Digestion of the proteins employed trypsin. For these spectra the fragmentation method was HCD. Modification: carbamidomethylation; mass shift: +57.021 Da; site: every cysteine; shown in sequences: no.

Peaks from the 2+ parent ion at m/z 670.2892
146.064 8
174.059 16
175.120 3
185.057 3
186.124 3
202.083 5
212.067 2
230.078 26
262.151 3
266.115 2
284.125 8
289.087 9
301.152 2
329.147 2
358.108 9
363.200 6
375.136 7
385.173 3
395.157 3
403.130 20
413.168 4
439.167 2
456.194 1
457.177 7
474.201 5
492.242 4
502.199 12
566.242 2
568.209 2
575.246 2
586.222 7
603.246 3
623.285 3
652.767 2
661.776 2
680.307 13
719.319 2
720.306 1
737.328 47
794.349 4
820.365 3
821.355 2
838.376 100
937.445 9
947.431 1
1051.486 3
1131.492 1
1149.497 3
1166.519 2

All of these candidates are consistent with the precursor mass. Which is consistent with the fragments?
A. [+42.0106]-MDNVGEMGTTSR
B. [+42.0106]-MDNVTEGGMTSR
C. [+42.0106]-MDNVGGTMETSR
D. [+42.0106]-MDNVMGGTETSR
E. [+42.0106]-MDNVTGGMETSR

E, which is [+42.0106]-MDNVTGGMETSR. Count of matched b and y ions: 11 for A, 13 for B, 13 for C, 12 for D and 16 for E.

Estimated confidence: 99%
Annotation: 175.12: y1; 262.15: y2; 363.20: y3; 492.24: y4; 623.29: y5; 680.31: y6; 737.33: y7; 838.38: y8; 937.45: y9; 1051.49: y10; 1166.52: y11; 174.06: b1; 289.09: b2; 403.13: b3; 502.20: b4; 603.25: b5; 719.32: y7-H2O; 720.31: y7-NH3; 820.37: y8-H2O; 821.36: y8-NH3; 1149.50: y11-NH3; 575.25: y11-NH3++; 586.22: b5-NH3; 146.06: a1; 375.14: a3; 474.20: a4; 661.78: p-NH3++; 202.08: internal DN-CO; 230.08: internal DN; 329.15: internal DNV